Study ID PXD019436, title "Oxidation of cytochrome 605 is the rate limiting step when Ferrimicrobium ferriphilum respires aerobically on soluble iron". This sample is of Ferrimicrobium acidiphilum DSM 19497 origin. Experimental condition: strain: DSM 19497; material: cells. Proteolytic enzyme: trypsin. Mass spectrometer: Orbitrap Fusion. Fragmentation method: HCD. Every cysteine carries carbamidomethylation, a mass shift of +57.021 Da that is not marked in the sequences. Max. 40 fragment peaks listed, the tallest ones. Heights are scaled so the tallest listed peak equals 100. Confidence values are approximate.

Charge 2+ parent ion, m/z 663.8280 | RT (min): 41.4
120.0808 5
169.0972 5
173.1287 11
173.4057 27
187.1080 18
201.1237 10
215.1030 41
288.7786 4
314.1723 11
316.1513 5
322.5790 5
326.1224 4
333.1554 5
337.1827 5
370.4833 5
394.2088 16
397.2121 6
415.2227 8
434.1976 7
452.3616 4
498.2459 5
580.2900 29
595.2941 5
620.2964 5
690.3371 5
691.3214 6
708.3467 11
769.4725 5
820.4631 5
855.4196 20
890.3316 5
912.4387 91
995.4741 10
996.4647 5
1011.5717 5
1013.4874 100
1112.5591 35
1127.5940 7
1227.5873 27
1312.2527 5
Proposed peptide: VDVTGFQWGW(kyn)K (prob. 90%)
Mods: oxidation to kynurenine on W10
Molecular formula: C63H87N15O17
Calculated mass: 1325.6404 Da
Error: +0.8 ppm
Explained intensity: 82%
Bonds covered: 9 of 10
From protein: Cytochrome c oxidase subunit 2 (ctaC1, A0A0D8FYN9)
Residues: 140-150
Taxon: Ferrimicrobium acidiphilum
Neutral mass: 1325.641 Da
Peak labels:
  120.08 imm. F
  173.13 int VT-28
  187.11 a2
  201.12 int VT
  215.10 b2
  314.17 b3
  316.15 int DVT
  333.16 int GFQ
  337.18 y2
  394.21 y3
  397.21 b4-18
  415.22 b4
  498.25 y8-18(2+)
  580.29 y4
  691.32 y5-17
  708.35 y5
  855.42 y6
  912.44 y7
  995.47 y8-18
  996.46 y8-17
  1013.49 y8
  1112.56 y9
  1227.59 y10